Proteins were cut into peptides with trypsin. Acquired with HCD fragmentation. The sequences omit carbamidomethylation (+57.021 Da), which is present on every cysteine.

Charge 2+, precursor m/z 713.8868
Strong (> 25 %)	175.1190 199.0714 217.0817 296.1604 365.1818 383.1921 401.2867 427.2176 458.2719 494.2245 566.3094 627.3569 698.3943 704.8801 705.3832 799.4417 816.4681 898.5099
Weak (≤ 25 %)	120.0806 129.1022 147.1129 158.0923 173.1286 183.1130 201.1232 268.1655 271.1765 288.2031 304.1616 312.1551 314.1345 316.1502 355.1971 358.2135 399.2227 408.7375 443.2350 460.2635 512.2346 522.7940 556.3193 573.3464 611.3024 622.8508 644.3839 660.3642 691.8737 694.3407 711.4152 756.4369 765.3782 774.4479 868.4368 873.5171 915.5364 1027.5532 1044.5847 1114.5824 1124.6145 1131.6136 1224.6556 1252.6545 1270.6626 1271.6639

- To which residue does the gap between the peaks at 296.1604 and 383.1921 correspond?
  The match is serine (S): gap 87.0317, residue mass 87.0320.

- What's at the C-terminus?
  Arginine (R).

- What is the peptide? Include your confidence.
  (pyro)-QALSEVTAALRER
Posterior probability: 0.99

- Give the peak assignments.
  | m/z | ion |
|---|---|
| 158.0923 | y1-NH3 |
| 173.1286 | LS-CO internal |
| 175.1190 | y1 |
| 183.1130 | LS-H2O internal |
| 199.0714 | SE-H2O internal |
| 201.1232 | LS internal |
| 217.0817 | SE internal |
| 268.1655 | a3 |
| 296.1604 | b3 |
| 304.1616 | y2 |
| 316.1502 | SEV internal |
| 355.1971 | a4 |
| 358.2135 | y6++ |
| 365.1818 | b4-H2O |
| 383.1921 | b4 |
| 408.7375 | y7++ |
| 443.2350 | y3-NH3 |
| 458.2719 | y8++ |
| 460.2635 | y3 |
| 494.2245 | b5-H2O |
| 512.2346 | b5 |
| 522.7940 | y9++ |
| 556.3193 | y4-NH3 |
| 566.3094 | y10++ |
| 573.3464 | y4 |
| 611.3024 | b6 |
| 622.8508 | y11++ |
| 627.3569 | y5-NH3 |
| 644.3839 | y5 |
| 694.3407 | b7-H2O |
| 698.3943 | y6-NH3 |
| 704.8801 | parent-H2O++ |
| 705.3832 | parent-H2O++ isotope |
| 765.3782 | b8-H2O |
| 799.4417 | y7-NH3 |
| 816.4681 | y7 |
| 898.5099 | y8-NH3 |
| 915.5364 | y8 |
| 1027.5532 | y9-NH3 |
| 1044.5847 | y9 |
| 1114.5824 | y10-NH3 |
| 1131.6136 | y10 |
| 1224.6556 | a12 |
| 1252.6545 | b12 |

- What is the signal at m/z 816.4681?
  It is y7 at m/z 816.4681: the last 7 residues (TAALRER), charge 1+.